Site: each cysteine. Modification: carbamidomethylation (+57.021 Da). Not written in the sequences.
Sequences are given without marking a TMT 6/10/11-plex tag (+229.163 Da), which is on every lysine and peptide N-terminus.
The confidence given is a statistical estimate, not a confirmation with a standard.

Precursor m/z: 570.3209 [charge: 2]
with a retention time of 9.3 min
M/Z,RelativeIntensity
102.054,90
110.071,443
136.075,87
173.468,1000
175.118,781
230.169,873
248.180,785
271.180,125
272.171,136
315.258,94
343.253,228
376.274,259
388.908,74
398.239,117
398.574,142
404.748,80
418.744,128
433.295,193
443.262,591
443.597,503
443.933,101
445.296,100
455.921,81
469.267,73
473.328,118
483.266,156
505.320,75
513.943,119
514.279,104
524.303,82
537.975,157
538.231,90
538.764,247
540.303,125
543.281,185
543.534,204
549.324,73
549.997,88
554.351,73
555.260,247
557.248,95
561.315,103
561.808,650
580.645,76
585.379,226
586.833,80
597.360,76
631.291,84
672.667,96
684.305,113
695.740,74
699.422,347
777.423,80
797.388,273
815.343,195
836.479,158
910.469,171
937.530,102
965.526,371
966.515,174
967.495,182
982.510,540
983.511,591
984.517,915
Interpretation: LIENHER [near certain, 99%]
PTMs: only the fixed ones
Precursor mass error: -2.2 ppm
Explained intensity: 36%
Cleavages seen: 6 of 6
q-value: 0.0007
Species: Chaetomium thermophilum
Residues whose order the peaks leave open: none
Assigned peaks: 230.17 is whole tag; 175.12 is y1; 561.81 is parent-17^2+; 110.07 is imm. H; 965.53 is b6; 699.42 is b4; 797.39 is y6; 555.26 is y4; 343.25 is b1; 585.38 is b3; 836.48 is b5; 483.27 is b6^2+; 418.74 is b5^2+; 684.31 is y5; 561.32 is parent-18^2+; 937.53 is a6; 315.26 is a1; 102.05 is imm. E; 538.23 is y4-17

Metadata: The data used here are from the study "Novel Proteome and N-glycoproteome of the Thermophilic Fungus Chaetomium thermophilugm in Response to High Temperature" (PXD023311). Biological source: Thermochaetoides thermophila. Sample conditions: strain: CGMCC 3.17990; material: mycelium; medium: CCM medium; time: 3 days growth; temperature: 30, 50 and 55 °C mixed in one TMT set; fraction: 8. The peptides come from proteins digested with trypsin. Peptides were fragmented with HCD and the spectra were recorded on Q Exactive Plus.